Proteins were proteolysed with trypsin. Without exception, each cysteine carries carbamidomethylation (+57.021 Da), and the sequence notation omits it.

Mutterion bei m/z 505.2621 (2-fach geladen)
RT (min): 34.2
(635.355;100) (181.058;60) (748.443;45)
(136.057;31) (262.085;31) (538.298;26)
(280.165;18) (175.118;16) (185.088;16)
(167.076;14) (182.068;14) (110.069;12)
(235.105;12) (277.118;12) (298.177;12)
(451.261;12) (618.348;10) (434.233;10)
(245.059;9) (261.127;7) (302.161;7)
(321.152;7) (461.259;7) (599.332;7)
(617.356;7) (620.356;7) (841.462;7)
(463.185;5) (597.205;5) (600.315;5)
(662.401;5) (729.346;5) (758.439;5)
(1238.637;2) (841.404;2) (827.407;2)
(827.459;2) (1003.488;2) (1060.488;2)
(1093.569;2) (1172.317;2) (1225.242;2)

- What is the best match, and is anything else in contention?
  NM[Oxidation]LPSLYR
Confidence: 99%

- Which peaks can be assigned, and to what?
  175.118 (y_1), 185.088 (internal PS), 245.059 (b_2-NH3), 261.127 (internal M[Oxidation]L), 262.085 (b_2), 280.165 (internal LPS-H2O), 298.177 (internal LPS), 321.152 (y_2-NH3), 434.233 (y_3-NH3), 451.261 (y_3), 538.298 (y_4), 617.356 (y_5-H2O), 635.355 (y_5), 748.443 (y_6)

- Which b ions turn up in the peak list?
  b2.

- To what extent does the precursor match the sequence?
  Taking 505.2604 as the calculated m/z, the error equals +3.4 ppm.

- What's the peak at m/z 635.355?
  The ion at m/z 635.355 is y_5, corresponding to the last 5 residues (PSLYR), charge 1+.